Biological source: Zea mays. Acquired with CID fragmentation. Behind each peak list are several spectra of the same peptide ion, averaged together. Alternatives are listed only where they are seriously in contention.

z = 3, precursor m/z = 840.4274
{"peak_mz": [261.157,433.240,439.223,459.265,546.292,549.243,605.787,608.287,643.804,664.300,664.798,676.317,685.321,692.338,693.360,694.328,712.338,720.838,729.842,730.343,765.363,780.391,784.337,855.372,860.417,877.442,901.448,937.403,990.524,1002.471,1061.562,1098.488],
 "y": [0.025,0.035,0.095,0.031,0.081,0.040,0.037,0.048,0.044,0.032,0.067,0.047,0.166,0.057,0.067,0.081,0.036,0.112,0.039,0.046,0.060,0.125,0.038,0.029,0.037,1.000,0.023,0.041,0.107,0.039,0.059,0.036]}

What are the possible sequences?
{"LFTAPYAHGADAATAALPSFSAAAAR": "99%"}

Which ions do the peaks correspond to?
- 877.442: y9
- 685.321: b14-H2O^2
- 780.391: y8
- 720.838: b15-H2O^2
- 990.524: y10
- 439.223: y9^2
- 694.328: b14^2
- 546.292: y6
- 765.363: b16^2
- 1061.562: y11
- 608.287: b12^2
- 730.343: b15^2 M+1
- 643.804: b13^2
- 729.842: b15^2
- 860.417: y9-NH3
- 433.240: b4
- 459.265: y5
- 261.157: b2
- 901.448: b8

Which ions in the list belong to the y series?
y5, y6, y8, y9, y10 and y11.

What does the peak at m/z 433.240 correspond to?
m/z 433.240 is labelled b4, which refers to the first 4 residues (LFTA), charge 1+.